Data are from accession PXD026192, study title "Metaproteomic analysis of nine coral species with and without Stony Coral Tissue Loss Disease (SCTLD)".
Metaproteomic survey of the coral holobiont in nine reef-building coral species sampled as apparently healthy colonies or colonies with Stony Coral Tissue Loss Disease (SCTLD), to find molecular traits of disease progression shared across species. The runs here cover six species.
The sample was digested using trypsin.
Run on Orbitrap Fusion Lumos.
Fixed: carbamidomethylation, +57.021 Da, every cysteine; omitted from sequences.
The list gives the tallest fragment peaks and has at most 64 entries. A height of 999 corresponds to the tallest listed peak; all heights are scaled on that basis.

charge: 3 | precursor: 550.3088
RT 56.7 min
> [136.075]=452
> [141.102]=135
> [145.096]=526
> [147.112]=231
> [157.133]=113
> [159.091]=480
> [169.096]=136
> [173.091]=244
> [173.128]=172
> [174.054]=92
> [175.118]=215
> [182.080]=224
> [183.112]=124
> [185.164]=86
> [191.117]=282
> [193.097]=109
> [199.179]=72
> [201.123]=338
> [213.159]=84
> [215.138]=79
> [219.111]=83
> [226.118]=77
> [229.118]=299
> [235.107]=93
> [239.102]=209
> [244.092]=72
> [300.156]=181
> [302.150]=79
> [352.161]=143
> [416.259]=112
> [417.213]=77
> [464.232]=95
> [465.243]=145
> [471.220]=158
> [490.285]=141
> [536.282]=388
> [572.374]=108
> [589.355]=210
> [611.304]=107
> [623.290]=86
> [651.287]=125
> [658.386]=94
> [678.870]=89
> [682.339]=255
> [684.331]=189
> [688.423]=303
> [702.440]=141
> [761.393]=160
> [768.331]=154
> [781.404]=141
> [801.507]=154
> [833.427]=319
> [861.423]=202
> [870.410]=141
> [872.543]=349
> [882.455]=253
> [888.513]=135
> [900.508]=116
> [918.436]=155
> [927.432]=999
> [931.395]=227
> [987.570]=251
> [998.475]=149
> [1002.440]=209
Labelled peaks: 147.112 [y1 +K], 490.285 [y4 +TLE], 589.355 [y5 +V], 702.440 [y6 +L], 888.513 [y7 +W], 352.161 [b3 +N(deam)VH], 465.243 [b4 +L], 536.282 [b5 +A], 761.393 [b7 +PQ], 678.870 [b12-NH3^2+], 159.091 [Imm-W]
Top candidate: N(deam)VHLAPQWLVTLEK 95%
PTMs: deamidation on N1 | Share of listed intensity explained: 18% | Cleavages seen: 8 of 13 | Neutral mass: 1647.905 Da